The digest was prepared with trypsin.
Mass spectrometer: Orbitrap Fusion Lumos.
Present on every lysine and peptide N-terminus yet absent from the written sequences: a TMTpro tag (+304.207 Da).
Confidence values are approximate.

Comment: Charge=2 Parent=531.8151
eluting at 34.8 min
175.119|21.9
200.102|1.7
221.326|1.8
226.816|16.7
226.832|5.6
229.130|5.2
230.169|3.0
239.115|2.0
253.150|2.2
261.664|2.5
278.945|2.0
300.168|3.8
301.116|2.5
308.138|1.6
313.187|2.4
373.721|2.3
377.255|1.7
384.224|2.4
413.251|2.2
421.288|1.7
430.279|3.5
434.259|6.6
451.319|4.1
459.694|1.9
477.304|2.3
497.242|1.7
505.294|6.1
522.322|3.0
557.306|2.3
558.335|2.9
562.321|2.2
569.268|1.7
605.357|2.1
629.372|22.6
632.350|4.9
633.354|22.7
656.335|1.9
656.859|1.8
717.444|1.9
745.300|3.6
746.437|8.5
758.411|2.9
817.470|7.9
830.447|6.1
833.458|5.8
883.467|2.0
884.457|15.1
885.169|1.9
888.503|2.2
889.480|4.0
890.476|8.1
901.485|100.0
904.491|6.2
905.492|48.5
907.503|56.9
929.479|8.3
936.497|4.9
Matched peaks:
m/z 175.12: y1 +R
m/z 430.28: y4 +LAA
m/z 558.34: y5 +Q
m/z 629.37: y6 +A
m/z 434.26: b1 +E
m/z 505.29: b2 +A
m/z 633.35: b3 +Q
m/z 746.44: b4 +L
m/z 817.47: b5 +A
m/z 888.50: b6 +A
m/z 229.13: y2-NH3
m/z 300.17: y3-NH3
m/z 413.25: y4-NH3
m/z 477.30: a2
m/z 605.36: a3
m/z 313.19: AQL internal
m/z 384.22: AQLA internal
Proposed sequence: EAQLAAR (99%)
Formula: C39[13C]7H80N12[15N]2O14
Intensity explained: 26%
Bonds covered: 6 of 6
Observed mass: 1061.616 Da
Order taken from the database: none